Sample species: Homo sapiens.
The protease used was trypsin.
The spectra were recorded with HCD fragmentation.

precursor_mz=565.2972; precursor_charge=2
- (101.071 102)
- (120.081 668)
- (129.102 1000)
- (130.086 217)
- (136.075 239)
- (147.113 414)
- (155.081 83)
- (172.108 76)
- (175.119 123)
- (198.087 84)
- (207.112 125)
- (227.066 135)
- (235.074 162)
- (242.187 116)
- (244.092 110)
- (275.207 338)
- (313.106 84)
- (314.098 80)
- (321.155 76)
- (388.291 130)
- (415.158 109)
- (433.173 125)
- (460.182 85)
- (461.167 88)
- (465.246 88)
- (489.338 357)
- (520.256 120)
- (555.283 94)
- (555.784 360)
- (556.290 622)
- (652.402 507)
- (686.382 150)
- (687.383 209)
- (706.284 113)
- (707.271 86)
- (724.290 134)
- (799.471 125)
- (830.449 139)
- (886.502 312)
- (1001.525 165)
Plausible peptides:
1) QDSFYTLKK (confident)
Chemical formula: C52H80N12O16
Mass error: -1.5 ppm
Explained intensity: 71%
Bond coverage: 8 of 8
Protein: Ras-related protein Rab-31 (RAB31, Q13636)
Peak assignments:
- (101.071 102) [a1]
- (120.081 668) [Imm-F]
- (129.102 1000) [y1-H2O]
- (130.086 217) [y1-NH3]
- (136.075 239) [Imm-Y]
- (147.113 414) [y1]
- (155.081 83) [none]
- (172.108 76) [none]
- (175.119 123) [none]
- (198.087 84) [none]
- (207.112 125) [none]
- (227.066 135) [b2-NH3]
- (235.074 162) [none]
- (242.187 116) [internal LK]
- (244.092 110) [b2]
- (275.207 338) [y2]
- (313.106 84) [none]
- (314.098 80) [b3-NH3]
- (321.155 76) [none]
- (388.291 130) [y3]
- (415.158 109) [none]
- (433.173 125) [none]
- (460.182 85) [b4-H2O]
- (461.167 88) [b4-NH3]
- (465.246 88) [none]
- (489.338 357) [y4]
- (520.256 120) [none]
- (555.283 94) [none]
- (555.784 360) [none]
- (556.290 622) [parent-H2O^2]
- (652.402 507) [y5]
- (686.382 150) [none]
- (687.383 209) [none]
- (706.284 113) [none]
- (707.271 86) [none]
- (724.290 134) [b6-H2O]
- (799.471 125) [y6]
- (830.449 139) [none]
- (886.502 312) [y7]
- (1001.525 165) [y8]